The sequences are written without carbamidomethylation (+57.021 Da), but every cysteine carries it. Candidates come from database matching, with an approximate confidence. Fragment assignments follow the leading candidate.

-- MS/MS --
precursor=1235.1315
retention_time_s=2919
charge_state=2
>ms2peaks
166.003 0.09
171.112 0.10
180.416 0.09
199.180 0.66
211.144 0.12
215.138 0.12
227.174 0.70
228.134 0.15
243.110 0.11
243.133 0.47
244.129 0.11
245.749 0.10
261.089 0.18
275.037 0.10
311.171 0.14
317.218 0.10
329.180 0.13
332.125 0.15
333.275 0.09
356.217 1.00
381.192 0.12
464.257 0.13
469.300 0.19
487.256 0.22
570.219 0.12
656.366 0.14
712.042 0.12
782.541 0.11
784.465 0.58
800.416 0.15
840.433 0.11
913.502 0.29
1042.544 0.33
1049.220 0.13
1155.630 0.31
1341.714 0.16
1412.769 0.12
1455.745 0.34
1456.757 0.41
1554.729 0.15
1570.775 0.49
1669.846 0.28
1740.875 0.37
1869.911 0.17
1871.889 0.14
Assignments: 317.218 [y3+], 784.465 [y7+], 913.502 [y8+], 1042.544 [y9+], 1155.630 [y10+], 1341.714 [y11+], 1455.745 [y12+], 1570.775 [y13+], 1669.846 [y14+], 1740.875 [y15+], 1869.911 [y16+], 227.174 [b2+], 356.217 [b3+], 469.300 [b4+], 800.416 [b7+], 199.180 [a2+], 171.112 [int AV], 215.138 [int IE-CO], 243.133 [int IE], 261.089 [int ME], 332.125 [int MEA], 487.256 [int IELM], 1456.757 [y12+ 13C]
Assignment: IIELMEAVDNWIEEPVRDVAK
Probability: 99%
Close rivals: none
Molecular formula: C110H177N27O35S; Bonds covered: 14 of 20; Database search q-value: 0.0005; Protein: Elongation factor Tu (tuf, A5FIJ9); Protein's organism: Flavobacterium johnsoniae; Residues whose order the peaks leave open: P15-D18, V19-K21

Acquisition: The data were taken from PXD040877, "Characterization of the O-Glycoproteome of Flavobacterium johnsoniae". The sample is from Flavobacterium johnsoniae UW101. Cells fractionated into membrane, soluble and culture fluid; SDS-PAGE, 12 gel bands excised, in-gel trypsin digestion; label-free LC-MS/MS on Orbitrap Fusion Lumos. Protease for the digest: trypsin. Tandem mass spectra were obtained on Orbitrap Fusion Lumos.